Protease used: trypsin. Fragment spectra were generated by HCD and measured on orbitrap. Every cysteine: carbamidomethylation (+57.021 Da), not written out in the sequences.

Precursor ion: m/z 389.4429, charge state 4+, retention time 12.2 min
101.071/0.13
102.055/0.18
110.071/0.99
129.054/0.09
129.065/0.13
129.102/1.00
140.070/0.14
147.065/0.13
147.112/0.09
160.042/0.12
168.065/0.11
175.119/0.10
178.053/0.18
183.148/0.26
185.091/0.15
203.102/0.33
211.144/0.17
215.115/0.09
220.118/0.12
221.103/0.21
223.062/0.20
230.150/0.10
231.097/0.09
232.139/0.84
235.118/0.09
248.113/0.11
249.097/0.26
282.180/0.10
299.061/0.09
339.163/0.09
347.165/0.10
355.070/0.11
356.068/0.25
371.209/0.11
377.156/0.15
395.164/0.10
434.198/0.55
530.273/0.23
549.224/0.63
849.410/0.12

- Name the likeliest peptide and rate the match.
  TEQHPLATKDSDGR - 99%

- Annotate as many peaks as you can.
  101.071  imm(Q)
102.055  imm(E)
110.071  imm(H)
175.119  y1+
183.148  int(PL-CO)
203.102  a2+
211.144  int(PL)
215.115  y2-NH3+
230.150  int(TK)
231.097  b2+
232.139  y2+
235.118  int(HP)
282.180  int(PLA)
339.163  y6++
347.165  y3+
377.156  int(EQH-H2O)
395.164  int(EQH)
434.198  y4+
530.273  y10++
549.224  y5+
849.410  y8+

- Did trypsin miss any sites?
  1 missed: after K9.

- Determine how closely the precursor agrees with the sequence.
  m/z (calc) = 389.4431; error = -0.6 ppm.

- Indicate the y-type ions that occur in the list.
  y1, y2, y3, y4, y5, y6, y8 and y10.